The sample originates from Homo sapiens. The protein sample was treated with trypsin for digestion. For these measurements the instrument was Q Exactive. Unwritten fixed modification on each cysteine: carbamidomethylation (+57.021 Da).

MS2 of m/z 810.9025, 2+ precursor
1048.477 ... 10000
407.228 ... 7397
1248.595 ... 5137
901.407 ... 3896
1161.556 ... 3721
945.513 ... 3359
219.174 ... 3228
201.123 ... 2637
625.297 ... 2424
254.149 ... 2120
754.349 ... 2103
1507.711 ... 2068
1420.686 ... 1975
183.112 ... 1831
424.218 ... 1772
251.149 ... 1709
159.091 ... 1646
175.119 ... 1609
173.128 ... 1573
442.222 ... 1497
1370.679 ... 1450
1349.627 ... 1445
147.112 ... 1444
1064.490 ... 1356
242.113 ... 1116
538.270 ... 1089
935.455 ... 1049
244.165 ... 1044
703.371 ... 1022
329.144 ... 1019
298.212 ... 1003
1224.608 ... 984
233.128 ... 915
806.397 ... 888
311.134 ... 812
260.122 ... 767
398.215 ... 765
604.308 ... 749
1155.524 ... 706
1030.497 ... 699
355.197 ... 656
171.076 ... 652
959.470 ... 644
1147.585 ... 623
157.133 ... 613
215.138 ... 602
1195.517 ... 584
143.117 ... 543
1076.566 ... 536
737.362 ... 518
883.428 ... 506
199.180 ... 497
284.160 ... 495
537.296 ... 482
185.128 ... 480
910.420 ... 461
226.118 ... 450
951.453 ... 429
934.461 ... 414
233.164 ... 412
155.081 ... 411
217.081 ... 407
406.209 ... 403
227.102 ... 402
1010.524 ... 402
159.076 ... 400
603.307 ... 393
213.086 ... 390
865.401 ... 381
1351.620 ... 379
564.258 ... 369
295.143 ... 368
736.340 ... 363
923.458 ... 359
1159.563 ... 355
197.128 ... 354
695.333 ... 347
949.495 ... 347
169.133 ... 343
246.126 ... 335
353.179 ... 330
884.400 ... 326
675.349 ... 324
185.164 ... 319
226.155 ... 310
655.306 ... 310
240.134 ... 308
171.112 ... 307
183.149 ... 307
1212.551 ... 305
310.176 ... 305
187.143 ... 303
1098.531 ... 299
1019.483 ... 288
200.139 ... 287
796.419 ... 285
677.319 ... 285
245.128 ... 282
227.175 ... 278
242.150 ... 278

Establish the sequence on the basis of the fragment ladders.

Precursor record: m/z 810.9025 | charge 2+ | neutral mass 1619.790 Da.

y ions: C-terminus first, starting mass water plus a proton (19.018):
y1 147.112: +128.094 = K
y2 310.176: +163.064 = Y
y3 407.228: +97.052 = P
y4 538.270: +131.042 = M
y5 625.297: +87.027 = S
y6 754.349: +129.052 = E
y7 901.407: +147.058 = F
y8 1048.477: +147.070 = F
y9 1161.556: +113.079 = L/I
y10 1248.595: +87.039 = S
y11 1349.627: +101.032 = T
y13 1507.711: +158.084 = a gap that could be A + S, or G + T
Taking the last y ion from MH+ leaves 113.09 = L/I

Result: L[158.084 Da]TSLFFESMPYK, incomplete where a mass is shown. Leu and Ile weigh the same, so both are written L.

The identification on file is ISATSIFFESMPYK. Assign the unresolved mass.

158.084 = SA (calculated 158.069)
The peptide's calculated mass is 1619.791 Da.

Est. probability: 99%
Peaks accounted for:
y1 147.112
internal SA 159.076
a2 173.128
b2-H2O 183.112
b2 201.123
internal ES 217.081
internal SAT-H2O 242.113
a3 244.165
b3-H2O 254.149
internal SAT 260.122
internal FF 295.143
y2 310.176
b4-H2O 355.197
y3 407.228
b5-H2O 442.222
y4 538.270
y5 625.297
y6-H2O 736.340
y6 754.349
y7-NH3 884.400
y7 901.407
y8 1048.477
y9 1161.556
y10 1248.595
y11 1349.627
y12 1420.686
y13 1507.711